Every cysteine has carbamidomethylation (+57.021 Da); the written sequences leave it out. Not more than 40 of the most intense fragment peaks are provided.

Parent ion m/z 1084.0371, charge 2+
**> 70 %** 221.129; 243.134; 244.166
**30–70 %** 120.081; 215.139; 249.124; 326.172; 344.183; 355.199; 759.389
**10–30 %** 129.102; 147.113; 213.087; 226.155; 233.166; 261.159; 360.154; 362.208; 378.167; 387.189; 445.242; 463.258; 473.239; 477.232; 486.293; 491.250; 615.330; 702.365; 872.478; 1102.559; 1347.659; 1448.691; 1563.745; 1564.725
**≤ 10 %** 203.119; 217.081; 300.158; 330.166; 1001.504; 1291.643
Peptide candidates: {"LETFLDTGSTTELGSELEPK": "99%"}
Elemental formula: C94H151N21O37
Theoretical neutral mass: 2166.0580 Da
Mass error: +0.8 ppm
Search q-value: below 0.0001
Protein match: Acetyl-coenzyme A carboxylase carboxyl transferase subunit beta (accD, B4EZF5)
Position in protein: 63-82
Species: Proteus mirabilis
Measured neutral mass: 2166.060 Da
Residues whose order the peaks leave open: L1-E2, G8-T10, L17-E18
Peaks accounted for: y1 = 147.113, y2 = 244.166, y4 = 486.293, y5 = 615.330, y6 = 702.365, y7 = 759.389, y8 = 872.478, y9 = 1001.504, y10 = 1102.559, y13 = 1347.659, y14 = 1448.691, y15 = 1563.745, b2 = 243.134, b3 = 344.183, b4 = 491.250, y1-H2O = 129.102, y2-H2O = 226.155, y3-H2O = 355.199, b3-H2O = 326.172, b4-H2O = 473.239, a2 = 215.139, a4 = 463.258, int. DT = 217.081, int. TF-CO = 221.129, int. FL-CO = 233.166, int. TF = 249.124, int. FL = 261.159, int. ELG = 300.158, int. LDT = 330.166, int. ETF-H2O = 360.154, int. TFL = 362.208, int. ETF = 378.167, int. LDTG = 387.189, int. TFLD = 477.232, imm(F) = 120.081

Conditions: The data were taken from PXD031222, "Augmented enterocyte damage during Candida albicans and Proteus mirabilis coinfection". Species listed for the study: Candida albicans and Proteus mirabilis HI4320. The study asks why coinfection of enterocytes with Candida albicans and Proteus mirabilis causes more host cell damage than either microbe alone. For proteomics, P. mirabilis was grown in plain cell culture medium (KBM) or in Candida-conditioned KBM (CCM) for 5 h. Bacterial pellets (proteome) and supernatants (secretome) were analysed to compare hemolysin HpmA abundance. Experimental condition: strain: HI4320; medium: KBM cell culture medium; treatment: none (unconditioned medium); time: 5 h. Proteolysis: trypsin. Instrument: Q Exactive HF.